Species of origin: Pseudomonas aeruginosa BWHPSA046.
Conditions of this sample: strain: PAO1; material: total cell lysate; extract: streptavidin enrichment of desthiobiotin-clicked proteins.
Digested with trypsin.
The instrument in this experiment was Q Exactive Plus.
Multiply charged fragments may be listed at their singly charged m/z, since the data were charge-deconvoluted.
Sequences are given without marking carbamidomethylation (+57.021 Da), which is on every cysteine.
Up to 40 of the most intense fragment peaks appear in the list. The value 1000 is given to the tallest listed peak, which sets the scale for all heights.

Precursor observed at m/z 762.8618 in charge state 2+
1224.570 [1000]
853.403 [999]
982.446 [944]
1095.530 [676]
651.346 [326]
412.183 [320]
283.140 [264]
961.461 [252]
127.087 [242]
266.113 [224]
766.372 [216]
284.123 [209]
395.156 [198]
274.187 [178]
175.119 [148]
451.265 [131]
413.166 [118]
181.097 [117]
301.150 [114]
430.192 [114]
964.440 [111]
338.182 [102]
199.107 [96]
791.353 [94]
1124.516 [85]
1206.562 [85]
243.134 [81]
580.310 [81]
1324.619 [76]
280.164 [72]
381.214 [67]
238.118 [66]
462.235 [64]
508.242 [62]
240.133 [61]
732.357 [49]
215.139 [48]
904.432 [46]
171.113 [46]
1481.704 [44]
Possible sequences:
  EK[+43.0058]ELESDAELYR (confidence 0.80)
  [+43.0058]-EKELESDAELYR (confidence 0.10)
Same sequence; the site is what is uncertain.
Taxon: Pseudomonas aeruginosa; Precursor neutral mass: 1523.709 Da
Peak annotations for the first candidate:
175.119 → y1
338.182 → y2
451.265 → y3
580.310 → y4
651.346 → y5
766.372 → y6
853.403 → y7
982.446 → y8
1095.530 → y9
1224.570 → y10
301.150 → b2
430.192 → b3
964.440 → y8-H2O
1206.562 → y10-H2O
283.140 → b2-H2O
284.123 → b2-NH3
412.183 → b3-H2O
413.166 → b3-NH3
215.139 → int(EL-CO)
243.134 → int(EL)